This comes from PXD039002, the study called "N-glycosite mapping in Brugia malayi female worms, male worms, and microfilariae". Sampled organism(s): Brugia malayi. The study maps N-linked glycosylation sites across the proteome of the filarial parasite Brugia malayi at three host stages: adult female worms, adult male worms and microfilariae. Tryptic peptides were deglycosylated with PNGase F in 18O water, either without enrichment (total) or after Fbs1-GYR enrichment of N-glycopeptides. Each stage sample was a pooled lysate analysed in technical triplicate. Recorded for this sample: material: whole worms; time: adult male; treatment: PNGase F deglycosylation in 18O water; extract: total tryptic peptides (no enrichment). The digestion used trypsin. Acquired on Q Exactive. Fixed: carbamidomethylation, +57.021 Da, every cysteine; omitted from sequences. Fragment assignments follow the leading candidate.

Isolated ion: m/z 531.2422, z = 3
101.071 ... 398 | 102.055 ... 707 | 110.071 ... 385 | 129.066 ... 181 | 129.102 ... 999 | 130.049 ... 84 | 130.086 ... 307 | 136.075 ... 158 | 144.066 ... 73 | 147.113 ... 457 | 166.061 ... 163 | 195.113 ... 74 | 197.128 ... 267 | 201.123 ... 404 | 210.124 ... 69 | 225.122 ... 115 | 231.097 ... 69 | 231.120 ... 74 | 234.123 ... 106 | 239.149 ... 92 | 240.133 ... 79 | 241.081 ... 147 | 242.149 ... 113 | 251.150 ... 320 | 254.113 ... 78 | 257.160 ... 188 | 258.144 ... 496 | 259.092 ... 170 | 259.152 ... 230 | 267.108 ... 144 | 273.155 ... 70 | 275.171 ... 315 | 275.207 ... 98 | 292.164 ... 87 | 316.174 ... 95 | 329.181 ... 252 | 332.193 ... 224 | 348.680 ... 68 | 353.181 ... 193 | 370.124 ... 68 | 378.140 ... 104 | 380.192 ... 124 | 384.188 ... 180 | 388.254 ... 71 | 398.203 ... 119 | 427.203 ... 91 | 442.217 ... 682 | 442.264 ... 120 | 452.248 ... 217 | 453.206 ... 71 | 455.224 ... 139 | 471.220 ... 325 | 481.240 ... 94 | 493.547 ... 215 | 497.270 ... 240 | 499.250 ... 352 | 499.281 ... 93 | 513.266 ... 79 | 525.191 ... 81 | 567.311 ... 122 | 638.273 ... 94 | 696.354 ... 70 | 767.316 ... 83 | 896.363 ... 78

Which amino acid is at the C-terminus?
That is lysine (K).

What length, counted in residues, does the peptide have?
Peptide length = 12 residues.

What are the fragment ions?
y1 +K 147.113; y2 +K 275.207; y4 +EY 567.311; y5 +E 696.354; y5²⁺ 348.680; y11³⁺ 493.547; b2 +IH 251.150; b3 +E 380.192; b5 +EE 638.273; b6 +E 767.316; b7 +E 896.363; y1-H2O 129.102; y1-NH3 130.086; Imm-E 102.055; Imm-H 110.071; Imm-Y 136.075

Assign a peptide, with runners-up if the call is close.
IHEEEEEEEYKK (prob. 99%)